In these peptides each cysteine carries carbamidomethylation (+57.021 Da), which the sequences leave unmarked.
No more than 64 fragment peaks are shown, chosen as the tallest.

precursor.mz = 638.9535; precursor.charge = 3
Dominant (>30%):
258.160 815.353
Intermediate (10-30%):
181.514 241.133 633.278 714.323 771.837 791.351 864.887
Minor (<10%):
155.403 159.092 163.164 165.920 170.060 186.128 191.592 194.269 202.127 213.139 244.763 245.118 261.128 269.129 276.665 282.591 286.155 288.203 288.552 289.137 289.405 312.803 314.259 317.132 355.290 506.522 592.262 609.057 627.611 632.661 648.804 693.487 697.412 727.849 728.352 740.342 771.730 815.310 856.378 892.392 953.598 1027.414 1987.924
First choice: WVSDMLRGDDCYELR (very strong, 99%)
PTMs: only the fixed ones
Theoretical neutral mass: 1913.8400 Da
Protein match: Trafficking protein particle complex subunit (CHLRE_03g145607v5, A8J304)
Residues: 154-168
Organism: Chlamydomonas reinhardtii
Observed mass: 1913.839 Da
Peak identities:
m/z 288.20: y2
m/z 740.34: y5
m/z 1027.41: y8
m/z 592.26: y9++
m/z 648.80: y10++
m/z 714.32: y11++
m/z 771.84: y12++
m/z 815.35: y13++
m/z 864.89: y14++
m/z 286.16: b2
m/z 856.38: y14-NH3++
m/z 258.16: a2
m/z 633.28: parent-NH3+++
m/z 159.09: imm. W

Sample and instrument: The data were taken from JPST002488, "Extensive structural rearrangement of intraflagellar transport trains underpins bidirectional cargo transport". Organism(s): Chlamydomonas reinhardtii. Sample conditions: strain: CC-4422 (dhc1b-3, mt+); genotype: dhc1b-3 temperature-sensitive dynein-2 heavy chain mutant; material: cilia; treatment: 34 °C for 10 hours, in situ DSSO cross-linking; medium: Tris-acetate-phosphate (TAP); extract: DSSO cross-linked peptides, size exclusion chromatography fraction; fraction: SEC B12. The digesting enzyme was trypsin. Instrument | Orbitrap Eclipse.